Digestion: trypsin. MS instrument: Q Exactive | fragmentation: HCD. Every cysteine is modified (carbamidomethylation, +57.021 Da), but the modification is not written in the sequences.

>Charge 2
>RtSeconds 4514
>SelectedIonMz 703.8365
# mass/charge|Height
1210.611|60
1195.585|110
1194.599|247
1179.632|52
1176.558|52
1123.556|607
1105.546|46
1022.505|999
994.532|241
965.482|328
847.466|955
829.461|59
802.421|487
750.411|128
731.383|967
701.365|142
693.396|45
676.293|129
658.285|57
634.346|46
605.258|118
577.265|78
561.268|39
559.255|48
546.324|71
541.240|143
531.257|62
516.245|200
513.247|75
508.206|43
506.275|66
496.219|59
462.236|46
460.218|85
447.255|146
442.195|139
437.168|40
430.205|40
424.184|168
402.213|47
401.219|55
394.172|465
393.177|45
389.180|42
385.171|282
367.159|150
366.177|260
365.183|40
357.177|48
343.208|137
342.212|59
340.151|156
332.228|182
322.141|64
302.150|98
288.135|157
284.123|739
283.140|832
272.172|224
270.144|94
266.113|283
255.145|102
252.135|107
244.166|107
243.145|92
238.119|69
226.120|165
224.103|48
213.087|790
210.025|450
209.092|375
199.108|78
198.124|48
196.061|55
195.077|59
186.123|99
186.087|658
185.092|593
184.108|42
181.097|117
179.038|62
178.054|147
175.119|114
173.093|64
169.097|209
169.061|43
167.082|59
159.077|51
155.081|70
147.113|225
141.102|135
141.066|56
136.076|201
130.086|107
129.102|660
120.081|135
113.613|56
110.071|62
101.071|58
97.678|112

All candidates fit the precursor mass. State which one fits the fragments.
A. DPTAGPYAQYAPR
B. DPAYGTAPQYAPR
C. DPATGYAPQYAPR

The answer is C, DPATGYAPQYAPR. Matched b and y ions by option: 10 for A, 12 for B and 16 for C.

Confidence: 99%
Fragment matches:
  1022.505 y9
  731.383 y6
  213.087 b2
  284.123 b3
  1123.556 y10
  185.092 a2
  802.421 y7
  965.482 y8
  266.113 b3-H2O
  385.171 b4
  1194.599 y11
  272.172 y2
  169.097 PA internal
  136.076 imm Y
  424.184 b5-H2O
  226.120 PQ internal
  367.159 b4-H2O
  442.195 b5
  343.208 y3
  141.102 PA-CO internal
  676.293 b7
  605.258 b6
  175.119 y1
  252.135 PAT-H2O internal
  255.145 y2-NH3
  270.144 PAT internal
  460.218 YAPQ internal
  577.265 a6
  155.081 AT-H2O internal
  506.275 y4
  173.093 AT internal
  322.141 TGY internal
  195.077 b2-H2O
  101.071 imm Q
  658.285 b7-H2O
  141.066 TG-H2O internal
  159.077 TG internal
  198.124 PQ-CO internal
  357.177 a4
  1105.546 y10-H2O
  393.177 ATGY internal
  389.180 PQY internal
  561.268 PATGYA internal
Probably co-isolated: EPGQFPGFVDGKK [z=2] - y1 147.113, y3 332.228, y4 447.255, y5 546.324, b5 559.255, y6 693.396, y7 750.411, y8 847.466, y9 994.532